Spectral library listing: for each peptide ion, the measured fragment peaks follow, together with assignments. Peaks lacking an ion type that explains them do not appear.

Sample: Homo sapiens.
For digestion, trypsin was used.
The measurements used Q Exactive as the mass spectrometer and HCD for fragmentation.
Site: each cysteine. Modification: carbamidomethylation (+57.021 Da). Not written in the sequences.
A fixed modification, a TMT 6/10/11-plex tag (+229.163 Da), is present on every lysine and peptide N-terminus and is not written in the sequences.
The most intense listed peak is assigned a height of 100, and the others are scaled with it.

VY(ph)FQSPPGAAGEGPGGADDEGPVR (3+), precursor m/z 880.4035
102.055 14 imm. E
120.081 16 imm. F
155.081 38 internal PG
175.119 14 y1
226.118 14 internal PGA
230.170 51 intact tag
252.134 31 internal PPG
301.243 15 a1
329.238 14 b1
354.178 8 internal PGAAG
394.208 9 internal PPGAA
398.165 10 internal PGGAD
411.234 14 y4-17
428.261 43 y4
557.303 53 y5
572.267 35 b2
672.328 25 y6
691.341 27 a3
719.333 32 b3
819.397 8 a4
847.389 44 b4
906.425 32 a5
915.412 14 y9
916.415 100 b5-18
934.423 29 b5
972.431 15 y10
1069.481 35 y11
1126.504 15 y12
1312.566 13 y14
Chance of being right: 99%

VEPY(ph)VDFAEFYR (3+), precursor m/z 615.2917
102.055 39 imm. E
112.087 3 imm. R-17
120.081 100 imm. F
136.076 20 imm. Y
158.092 8 y1-17
175.119 21 y1
201.087 5 internal AE
215.103 5 internal VD
216.042 26 imm. Y(ph)
230.170 17 intact tag
235.107 10 internal DF-28
263.102 5 internal DF
301.243 6 a1
321.155 15 y2-17
329.238 31 b1
338.182 5 y2
341.090 8 internal PY(ph)
430.286 3 a2
458.281 74 b2
485.250 12 y3
555.186 3 internal PY(ph)VD
555.335 21 b3
685.330 34 y5
770.368 14 a4
798.363 33 b4
832.393 13 y6
947.426 17 y7
1012.457 21 b6
Chance of being right: 99%

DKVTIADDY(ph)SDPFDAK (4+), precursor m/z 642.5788
120.081 18 imm. F
136.076 5 imm. Y
185.092 3 internal DP-28
203.066 2 internal SD
213.087 1 internal DP
216.042 61 imm. Y(ph)
217.133 50 internal PF-28
230.170 30 intact tag
245.128 7 internal PF
302.098 4 internal ADD
313.058 3 internal Y(ph)S-18
331.068 6 internal Y(ph)S
345.197 14 b1
351.731 6 b2^2+
359.064 7 internal DY(ph)
360.155 20 internal DPF
376.275 38 y1
401.265 10 b3^2+
403.734 17 y5^2+
431.192 1 internal PFDA
442.782 7 b4-18^2+
447.312 77 y2
451.789 32 b4^2+
474.090 2 internal DDY(ph)
499.326 3 b5-18^2+
508.332 28 b5^2+
543.850 22 b6^2+
562.340 100 y3
601.363 40 b7^2+
649.870 5 b8-18^2+
658.876 77 b8^2+
691.396 4 y4-18
702.452 4 b2
709.408 34 y4
780.393 8 b9^2+
780.893 12 b9^2+ isotope
801.522 4 b3
806.460 12 y5
823.909 2 b10^2+
872.415 4 b11-18^2+
872.915 11 b11-17^2+
881.420 29 b11^2+
881.922 50 b11^2+ isotope
902.565 4 b4
1201.717 1 b7
Chance of being right: 98%

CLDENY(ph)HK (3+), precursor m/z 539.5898
102.055 13 imm. E
110.072 100 imm. H
136.076 12 imm. Y
216.042 49 imm. Y(ph)
230.170 57 intact tag
257.171 12 y2^2+
376.274 56 y1
390.199 14 b1
513.334 30 y2
618.312 61 b3
861.394 13 b5
Chance of being right: 99%